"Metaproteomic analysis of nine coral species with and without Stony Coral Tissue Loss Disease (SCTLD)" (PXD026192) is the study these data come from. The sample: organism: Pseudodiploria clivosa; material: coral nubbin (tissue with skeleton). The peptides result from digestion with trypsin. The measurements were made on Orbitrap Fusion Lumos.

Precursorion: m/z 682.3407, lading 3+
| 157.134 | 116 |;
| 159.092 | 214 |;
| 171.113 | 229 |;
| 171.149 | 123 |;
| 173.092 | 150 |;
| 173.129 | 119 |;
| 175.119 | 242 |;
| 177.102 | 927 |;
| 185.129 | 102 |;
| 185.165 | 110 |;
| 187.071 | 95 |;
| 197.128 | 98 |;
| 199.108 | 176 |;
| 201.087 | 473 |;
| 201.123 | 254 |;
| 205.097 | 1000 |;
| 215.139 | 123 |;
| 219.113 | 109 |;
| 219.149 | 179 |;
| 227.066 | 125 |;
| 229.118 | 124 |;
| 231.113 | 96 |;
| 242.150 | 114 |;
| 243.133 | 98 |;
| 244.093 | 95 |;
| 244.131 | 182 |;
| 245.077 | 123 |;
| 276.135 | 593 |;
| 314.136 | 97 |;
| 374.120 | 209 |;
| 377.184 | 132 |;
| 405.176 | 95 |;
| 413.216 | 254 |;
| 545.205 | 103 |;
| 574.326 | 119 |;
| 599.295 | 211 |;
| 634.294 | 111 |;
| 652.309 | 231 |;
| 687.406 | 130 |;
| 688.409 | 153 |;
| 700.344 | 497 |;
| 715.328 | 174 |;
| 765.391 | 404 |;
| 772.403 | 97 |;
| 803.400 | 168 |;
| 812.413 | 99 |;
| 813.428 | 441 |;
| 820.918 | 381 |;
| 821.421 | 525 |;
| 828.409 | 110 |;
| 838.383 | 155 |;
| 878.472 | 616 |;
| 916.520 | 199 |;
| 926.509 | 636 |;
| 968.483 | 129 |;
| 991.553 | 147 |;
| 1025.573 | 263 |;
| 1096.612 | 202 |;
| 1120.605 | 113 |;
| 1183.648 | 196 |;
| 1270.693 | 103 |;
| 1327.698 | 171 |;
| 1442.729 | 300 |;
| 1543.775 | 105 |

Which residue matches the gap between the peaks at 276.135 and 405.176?
The distance between the peaks is 129.041, which fits the residue mass of glutamate (E), 129.043.

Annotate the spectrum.
y3 = 413.216 | y4 = 599.295 | y5 = 700.344 | y6 = 813.428 | y7 = 926.509 | y8 = 1025.573 | y9 = 1096.612 | y10 = 1183.648 | y11 = 1270.693 | y12 = 1327.698 | y14 = 1543.775 | y15 2+ = 820.918 | b2 = 205.097 | b3 = 276.135 | b4 = 405.176 | y15-NH3 2+ = 812.413 | a2 = 177.102 | a4 = 377.184 | internal-AV = 171.113 | internal-AE-CO = 173.092 | internal-EG = 187.071 | internal-LT-H2O = 197.128 | internal-AE = 201.087 | internal-LT = 215.139 | internal-FA = 219.113 | internal-EPS = 314.136 | imm. W = 159.092 | y15 2+ isotope = 821.421

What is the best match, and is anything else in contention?
GFAEPSEGSSAVLLTWHEK (prob. 99%)

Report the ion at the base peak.
At m/z 205.097 the ion is b2, which denotes the first 2 residues (GF), charge 1+.

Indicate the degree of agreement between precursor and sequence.
Against the calculated m/z of 682.3373, the error is +4.9 ppm.